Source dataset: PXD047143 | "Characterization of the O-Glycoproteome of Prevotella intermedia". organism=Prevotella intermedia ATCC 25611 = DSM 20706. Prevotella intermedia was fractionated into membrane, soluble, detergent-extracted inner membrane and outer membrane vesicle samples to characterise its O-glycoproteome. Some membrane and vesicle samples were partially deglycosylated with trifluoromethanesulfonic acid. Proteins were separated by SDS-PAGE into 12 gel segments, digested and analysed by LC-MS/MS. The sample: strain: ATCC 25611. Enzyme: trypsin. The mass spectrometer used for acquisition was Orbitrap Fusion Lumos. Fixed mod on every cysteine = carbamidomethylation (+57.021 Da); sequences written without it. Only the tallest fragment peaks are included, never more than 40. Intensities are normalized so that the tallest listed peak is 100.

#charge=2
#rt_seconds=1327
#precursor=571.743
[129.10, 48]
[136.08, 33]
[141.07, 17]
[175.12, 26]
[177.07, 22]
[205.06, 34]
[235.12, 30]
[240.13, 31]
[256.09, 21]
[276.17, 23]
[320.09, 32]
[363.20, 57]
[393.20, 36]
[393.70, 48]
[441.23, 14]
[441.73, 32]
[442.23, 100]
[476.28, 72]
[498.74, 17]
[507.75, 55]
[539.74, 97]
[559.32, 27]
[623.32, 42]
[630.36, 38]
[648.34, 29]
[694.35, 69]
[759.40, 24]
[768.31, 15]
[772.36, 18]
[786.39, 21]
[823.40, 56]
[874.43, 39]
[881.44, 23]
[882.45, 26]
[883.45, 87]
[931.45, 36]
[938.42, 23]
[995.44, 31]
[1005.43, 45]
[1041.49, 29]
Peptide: M(ox)GDEAM(ox)LSTR - 99%
Modifications: oxidation on M1 and oxidation on M6
Formula: C43H75N13O19S2
Monoisotopic mass: 1141.4744 Da
Bonds covered: 9 of 9
Precursor neutral mass: 1141.471 Da
Order taken from the database: none
Fragment matches:
m/z 175.12: y1
m/z 276.17: y2
m/z 363.20: y3
m/z 476.28: y4
m/z 623.32: y5
m/z 694.35: y6
m/z 823.40: y7
m/z 938.42: y8
m/z 995.44: y9
m/z 205.06: b2
m/z 320.09: b3
m/z 559.32: y5-CH4SO
m/z 630.36: y6-CH4SO
m/z 759.40: y7-CH4SO
m/z 874.43: y8-CH4SO
m/z 931.45: y9-CH4SO
m/z 141.07: b2-CH4SO
m/z 256.09: b3-CH4SO
m/z 177.07: a2
m/z 539.74: parent-CH4SO(2+)